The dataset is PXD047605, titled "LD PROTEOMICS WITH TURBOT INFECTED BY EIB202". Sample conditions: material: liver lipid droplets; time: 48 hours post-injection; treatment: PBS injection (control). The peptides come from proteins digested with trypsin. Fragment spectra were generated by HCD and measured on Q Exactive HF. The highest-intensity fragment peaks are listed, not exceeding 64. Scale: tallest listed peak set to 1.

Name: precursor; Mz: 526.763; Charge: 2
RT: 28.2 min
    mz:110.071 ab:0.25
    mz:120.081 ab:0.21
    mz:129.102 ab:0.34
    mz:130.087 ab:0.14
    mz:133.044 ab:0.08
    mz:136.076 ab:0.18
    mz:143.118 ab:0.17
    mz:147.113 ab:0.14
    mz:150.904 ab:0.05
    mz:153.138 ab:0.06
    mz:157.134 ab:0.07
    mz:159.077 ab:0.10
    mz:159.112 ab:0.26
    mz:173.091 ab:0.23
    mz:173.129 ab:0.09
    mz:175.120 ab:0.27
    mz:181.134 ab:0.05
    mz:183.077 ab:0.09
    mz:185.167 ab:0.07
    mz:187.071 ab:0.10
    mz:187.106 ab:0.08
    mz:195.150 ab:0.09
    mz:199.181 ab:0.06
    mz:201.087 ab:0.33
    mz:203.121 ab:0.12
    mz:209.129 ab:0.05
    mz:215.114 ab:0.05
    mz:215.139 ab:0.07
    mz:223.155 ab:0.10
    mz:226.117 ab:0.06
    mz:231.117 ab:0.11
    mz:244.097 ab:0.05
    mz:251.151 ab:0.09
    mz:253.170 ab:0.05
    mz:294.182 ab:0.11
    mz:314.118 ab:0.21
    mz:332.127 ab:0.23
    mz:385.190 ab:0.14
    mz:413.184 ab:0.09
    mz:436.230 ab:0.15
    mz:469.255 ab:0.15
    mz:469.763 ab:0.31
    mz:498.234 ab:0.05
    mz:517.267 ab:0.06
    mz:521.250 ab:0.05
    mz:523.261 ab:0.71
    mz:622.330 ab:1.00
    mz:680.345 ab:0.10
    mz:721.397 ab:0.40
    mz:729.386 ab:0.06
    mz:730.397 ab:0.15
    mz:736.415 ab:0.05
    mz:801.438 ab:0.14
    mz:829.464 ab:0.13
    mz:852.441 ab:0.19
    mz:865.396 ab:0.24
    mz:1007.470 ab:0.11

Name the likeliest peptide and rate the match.
1) EAMVVSGFGR, probability 0.99

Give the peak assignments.
- y(1), 175.120
- y(4), 436.230
- y(5), 523.261
- y(6), 622.330
- y(7), 721.397
- y(8), 852.441
- b(2), 201.087
- b(3), 332.127
- y(2)-NH3, 215.114
- b(2)-H2O, 183.077
- b(3)-H2O, 314.118
- b(4)-H2O, 413.184
- a(2), 173.091
- int VS-CO, 159.112
- int VS, 187.106
- int MV-CO, 203.121
- int MV, 231.117
- F immonium, 120.081